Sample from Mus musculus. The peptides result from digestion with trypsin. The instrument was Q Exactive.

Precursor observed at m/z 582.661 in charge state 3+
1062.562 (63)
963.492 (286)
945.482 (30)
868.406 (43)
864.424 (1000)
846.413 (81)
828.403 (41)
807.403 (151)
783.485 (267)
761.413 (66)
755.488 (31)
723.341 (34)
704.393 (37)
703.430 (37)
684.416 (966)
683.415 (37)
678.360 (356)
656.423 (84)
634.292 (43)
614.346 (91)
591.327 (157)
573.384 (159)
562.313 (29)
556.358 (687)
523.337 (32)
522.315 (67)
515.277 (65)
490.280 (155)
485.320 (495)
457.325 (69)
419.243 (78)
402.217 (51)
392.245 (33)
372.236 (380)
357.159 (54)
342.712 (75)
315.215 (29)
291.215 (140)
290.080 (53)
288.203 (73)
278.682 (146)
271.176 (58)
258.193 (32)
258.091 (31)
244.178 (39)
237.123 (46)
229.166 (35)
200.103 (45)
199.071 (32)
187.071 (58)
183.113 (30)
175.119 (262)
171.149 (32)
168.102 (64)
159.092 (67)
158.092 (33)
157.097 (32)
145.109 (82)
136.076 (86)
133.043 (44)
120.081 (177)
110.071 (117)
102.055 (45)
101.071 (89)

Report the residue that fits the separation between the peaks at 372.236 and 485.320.
The residue matching the gap of 113.084 is leucine or isoleucine (L/I), residue mass 113.084.

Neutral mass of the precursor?
1744.961 Da, from (m/z − 1.00728) × 3.

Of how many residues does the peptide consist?
Length: 15 residues.

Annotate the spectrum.
175.119 (y1 +R); 288.203 (y2 +L); 419.243 (y3 +M); 490.280 (y4 +A); 591.327 (y5 +T); 678.360 (y6 +S); 807.403 (y7 +E); 864.424 (y8 +G); 963.492 (y9 +V); 1062.562 (y10 +V); 244.178 (b1 +[iTRAQ4plex]-V); 372.236 (b2 +Q); 485.320 (b3 +I); 556.358 (b4 +A); 684.416 (b5 +Q); 783.485 (b6 +V); 158.092 (y1-NH3); 271.176 (y2-NH3); 402.217 (y3-NH3); 846.413 (y8-H2O); 945.482 (y9-H2O); 457.325 (a3); 656.423 (a5); 755.488 (a6); 157.097 (internal VG); 187.071 (internal GE); 200.103 (internal AQ); 101.071 (imm. Q); 102.055 (imm. E); 145.109 (intact tag)

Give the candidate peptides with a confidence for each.
[iTRAQ4plex]-VQIAQVVGESTAMLR, probability 99%

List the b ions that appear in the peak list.
b1, b2, b3, b4, b5 and b6.